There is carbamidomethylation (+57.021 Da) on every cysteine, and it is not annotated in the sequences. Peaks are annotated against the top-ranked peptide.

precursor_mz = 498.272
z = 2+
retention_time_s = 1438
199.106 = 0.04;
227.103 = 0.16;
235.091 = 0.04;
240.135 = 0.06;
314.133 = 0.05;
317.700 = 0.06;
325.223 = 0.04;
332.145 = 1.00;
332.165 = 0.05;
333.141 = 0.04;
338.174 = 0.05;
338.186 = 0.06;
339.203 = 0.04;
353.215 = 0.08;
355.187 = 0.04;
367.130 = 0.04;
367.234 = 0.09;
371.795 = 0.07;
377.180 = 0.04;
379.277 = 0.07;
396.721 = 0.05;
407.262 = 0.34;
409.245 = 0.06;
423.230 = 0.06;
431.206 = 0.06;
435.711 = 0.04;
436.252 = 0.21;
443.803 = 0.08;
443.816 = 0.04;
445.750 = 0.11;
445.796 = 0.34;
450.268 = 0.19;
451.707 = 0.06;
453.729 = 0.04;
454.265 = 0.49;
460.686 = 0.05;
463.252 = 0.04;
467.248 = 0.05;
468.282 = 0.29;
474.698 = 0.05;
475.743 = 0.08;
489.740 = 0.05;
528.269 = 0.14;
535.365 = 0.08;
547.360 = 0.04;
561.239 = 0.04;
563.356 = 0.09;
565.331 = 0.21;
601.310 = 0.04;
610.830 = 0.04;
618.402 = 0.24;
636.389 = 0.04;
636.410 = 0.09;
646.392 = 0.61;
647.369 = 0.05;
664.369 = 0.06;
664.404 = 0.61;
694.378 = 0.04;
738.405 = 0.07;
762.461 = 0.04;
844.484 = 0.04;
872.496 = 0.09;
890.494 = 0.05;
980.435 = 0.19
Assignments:
235.091 y2
332.145 y3
431.206 y4
528.269 y5
738.405 y7
468.282 b4
565.331 b5
664.404 b6
890.494 b8
445.750 b8^2+
314.133 y3-H2O
240.135 b2-H2O
338.174 b3-NH3
450.268 b4-H2O
646.392 b6-H2O
647.369 b6-NH3
872.496 b8-H2O
636.410 a6
199.106 int PE-CO
227.103 int PE
407.262 int PLPV
Matches:
1. EKPLPVPES: 99%
Modifications: none
Elemental formula: C45H74N10O15
Theoretical neutral mass: 994.5335 Da
Share of listed intensity explained: 55%
Backbone bonds with an ion: 6 of 8
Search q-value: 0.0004
From protein: Cytochrome b (CCNA_00506, A0A0H3C607)
Neutral mass: 994.529 Da
Peptide ends: one end was not made by the enzyme
Order not shown by the fragments: E1-K2, P3-L4

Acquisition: The biological material was derived from Caulobacter vibrioides NA1000. The sample: strain: NA1000; medium: PYE. The digest was prepared with trypsin. Acquired on timsTOF Pro.